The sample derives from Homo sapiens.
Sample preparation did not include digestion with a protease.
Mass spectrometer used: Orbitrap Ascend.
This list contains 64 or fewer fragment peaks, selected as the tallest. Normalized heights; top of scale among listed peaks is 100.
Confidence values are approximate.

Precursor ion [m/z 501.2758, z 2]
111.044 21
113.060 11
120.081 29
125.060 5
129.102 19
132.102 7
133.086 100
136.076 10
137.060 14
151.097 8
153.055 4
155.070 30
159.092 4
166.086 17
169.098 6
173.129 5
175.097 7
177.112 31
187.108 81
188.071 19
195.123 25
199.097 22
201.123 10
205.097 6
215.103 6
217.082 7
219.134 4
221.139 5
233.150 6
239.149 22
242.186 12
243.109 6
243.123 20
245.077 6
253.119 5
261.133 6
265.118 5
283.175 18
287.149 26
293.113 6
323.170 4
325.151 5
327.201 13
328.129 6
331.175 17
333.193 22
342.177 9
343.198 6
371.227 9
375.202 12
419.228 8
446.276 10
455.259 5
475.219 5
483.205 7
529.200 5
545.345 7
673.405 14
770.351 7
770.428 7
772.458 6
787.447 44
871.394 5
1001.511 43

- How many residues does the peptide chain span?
  Peptide length = 9 residues.

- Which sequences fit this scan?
  DVNGAVLKW (confidence 0.99)

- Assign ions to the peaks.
  y1: 205.10
y2: 333.19
y3: 446.28
y4: 545.35
y6: 673.41
y7: 787.45
b2: 215.10
a2: 187.11
internal NGA: 243.11
internal VNGA: 342.18
imm W: 159.09

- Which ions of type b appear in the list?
  b2.

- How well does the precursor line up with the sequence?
  Theory gives m/z 501.2744; the error is then +2.9 ppm.

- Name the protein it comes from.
  Sterile alpha motif domain-containing protein 9 (SAMD9, Q5K651), residues 40 to 48.

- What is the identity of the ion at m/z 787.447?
  The m/z 787.447 peak is y7, meaning the last 7 residues (NGAVLKW), charge 1+.